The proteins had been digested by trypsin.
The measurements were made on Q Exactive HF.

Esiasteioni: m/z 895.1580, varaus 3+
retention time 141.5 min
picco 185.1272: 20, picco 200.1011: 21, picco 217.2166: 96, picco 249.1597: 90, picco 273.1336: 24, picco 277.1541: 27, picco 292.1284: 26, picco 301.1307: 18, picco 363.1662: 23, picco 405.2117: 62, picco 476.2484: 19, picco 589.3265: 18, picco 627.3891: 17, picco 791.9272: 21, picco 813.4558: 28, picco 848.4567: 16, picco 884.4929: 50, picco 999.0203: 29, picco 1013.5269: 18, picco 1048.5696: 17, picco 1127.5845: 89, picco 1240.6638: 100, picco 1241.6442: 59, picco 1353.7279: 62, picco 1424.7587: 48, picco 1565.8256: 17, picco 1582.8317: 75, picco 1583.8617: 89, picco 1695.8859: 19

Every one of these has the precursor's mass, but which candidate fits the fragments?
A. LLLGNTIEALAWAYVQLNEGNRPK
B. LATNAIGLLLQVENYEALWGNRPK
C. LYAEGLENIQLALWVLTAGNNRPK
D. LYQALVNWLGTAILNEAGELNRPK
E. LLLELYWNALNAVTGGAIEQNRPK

D, which is LYQALVNWLGTAILNEAGELNRPK. How many b and y ions does each candidate match? 0 for A, 1 for B, 1 for C, 15 for D and 1 for E.

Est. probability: 99%
Peak annotations: 185.1272 [internal-AL], 200.1011 [internal-QA], 249.1597 [a_2], 273.1336 [internal-NW-CO], 277.1541 [b_2], 292.1284 [internal-YQ], 301.1307 [internal-NW], 363.1662 [internal-YQA], 405.2117 [b_3], 476.2484 [b_4], 589.3265 [b_5], 627.3891 [y_5], 791.9272 [y_15^2], 813.4558 [y_7], 848.4567 [y_16^2], 884.4929 [y_8], 1013.5269 [y_9], 1127.5845 [y_10], 1240.6638 [y_11], 1241.6442 [b_11-H2O], 1353.7279 [y_12], 1424.7587 [y_13], 1565.8256 [y_15-NH3], 1582.8317 [y_15]